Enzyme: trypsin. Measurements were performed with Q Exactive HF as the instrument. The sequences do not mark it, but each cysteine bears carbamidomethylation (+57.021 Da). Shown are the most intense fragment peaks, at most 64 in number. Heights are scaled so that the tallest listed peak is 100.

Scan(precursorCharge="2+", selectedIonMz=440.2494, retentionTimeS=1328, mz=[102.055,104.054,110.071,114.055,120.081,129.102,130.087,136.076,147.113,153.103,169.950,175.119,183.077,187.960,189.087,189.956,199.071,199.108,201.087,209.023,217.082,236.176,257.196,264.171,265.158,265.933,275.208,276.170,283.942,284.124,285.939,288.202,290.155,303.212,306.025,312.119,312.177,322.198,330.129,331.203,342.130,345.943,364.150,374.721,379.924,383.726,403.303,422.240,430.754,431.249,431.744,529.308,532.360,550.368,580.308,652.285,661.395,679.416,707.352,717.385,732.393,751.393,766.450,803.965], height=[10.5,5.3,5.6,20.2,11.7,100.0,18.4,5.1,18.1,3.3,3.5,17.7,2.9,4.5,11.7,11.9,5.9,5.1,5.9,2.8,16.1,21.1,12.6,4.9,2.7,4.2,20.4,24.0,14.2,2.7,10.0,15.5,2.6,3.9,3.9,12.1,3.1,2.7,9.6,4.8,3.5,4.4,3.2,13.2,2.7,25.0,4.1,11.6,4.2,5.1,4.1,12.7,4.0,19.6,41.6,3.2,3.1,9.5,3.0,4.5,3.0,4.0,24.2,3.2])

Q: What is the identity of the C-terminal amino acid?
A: Lysine, written K.

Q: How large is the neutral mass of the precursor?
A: Subtract 1.00728 from the m/z and multiply the result by 2: 878.484 Da.

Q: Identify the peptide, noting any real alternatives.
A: [+42.0106]-ASEFKKK (confidence 99%)

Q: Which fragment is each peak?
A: y1 +K 147.11; y2 +K 275.21; y3 +K 403.30; y4 +F 550.37; y5 +E 679.42; y6 +S 766.45; y6++ 383.73; b1 +[+42.0106]-A 114.06; b2 +S 201.09; b3 +E 330.13; y1-H2O 129.10; y1-NH3 130.09; y2-H2O 257.20; y4-H2O 532.36; y5-H2O 661.40; y5-H2O++ 331.20; y6-H2O++ 374.72; b2-H2O 183.08; b3-H2O 312.12; precursor-H2O++ 431.25; precursor-NH3++ 431.74; SEF internal 364.15; Imm-E 102.06; Imm-F 120.08

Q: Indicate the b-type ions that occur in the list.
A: b1, b2 and b3.